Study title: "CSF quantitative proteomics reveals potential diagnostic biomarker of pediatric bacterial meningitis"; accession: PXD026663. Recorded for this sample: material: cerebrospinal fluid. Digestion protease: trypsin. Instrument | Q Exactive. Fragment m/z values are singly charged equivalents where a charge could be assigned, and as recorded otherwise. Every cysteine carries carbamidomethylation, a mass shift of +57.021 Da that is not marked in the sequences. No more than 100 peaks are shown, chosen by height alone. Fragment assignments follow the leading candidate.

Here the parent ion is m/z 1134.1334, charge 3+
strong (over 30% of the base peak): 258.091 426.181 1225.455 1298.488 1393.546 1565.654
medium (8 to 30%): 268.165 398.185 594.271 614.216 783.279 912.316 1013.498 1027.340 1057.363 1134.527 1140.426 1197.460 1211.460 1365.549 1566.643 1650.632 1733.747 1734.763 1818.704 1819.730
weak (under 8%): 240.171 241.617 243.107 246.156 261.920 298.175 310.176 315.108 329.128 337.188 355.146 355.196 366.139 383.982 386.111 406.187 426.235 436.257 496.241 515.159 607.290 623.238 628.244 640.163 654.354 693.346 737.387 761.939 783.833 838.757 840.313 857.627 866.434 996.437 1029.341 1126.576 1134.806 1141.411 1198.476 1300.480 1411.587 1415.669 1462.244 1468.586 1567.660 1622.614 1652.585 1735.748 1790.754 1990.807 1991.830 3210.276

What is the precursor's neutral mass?
Applying (m/z − 1.00728) × 3 yields 3399.378 Da.

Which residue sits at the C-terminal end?
R, arginine.

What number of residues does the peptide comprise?
Residue count: 31.

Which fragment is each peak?
246.156 [y2], 406.187 [y3], 623.238 [y5], 783.279 [y6], 912.316 [y7], 1027.340 [y8], 1140.426 [y9], 1211.460 [y10], 1298.488 [y11], 1411.587 [y12], 1468.586 [y13], 1565.654 [y14], 1733.747 [y16], 1990.807 [y18], 315.108 [b3], 614.216 [b5-NH3], 840.313 [b7-NH3], 1057.363 [b9-NH3], 1225.455 [b11-NH3], 1393.546 [b13-NH3], 1650.632 [b15-NH3], 1818.704 [b17-NH3], 258.091 [internal PC], 268.165 [internal PGI], 329.128 [internal CPA], 337.188 [internal PAPA], 355.146 [internal PCP], 355.196 [internal PGIS], 426.181 [internal CPAP], 426.235 [internal PGISA], 436.257 [internal PAPGI], 594.271 [internal PAPAPC], 1734.763 [y16 13C]

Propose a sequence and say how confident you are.
CGPCRPEGCPAPAPCPAPGISALDECGCCAR
Confidence in the match: confident, 99%

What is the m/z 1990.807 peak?
The identity of the m/z 1990.807 peak is y18: the last 18 residues (PCPAPGISALDECGCCAR), charge 1+.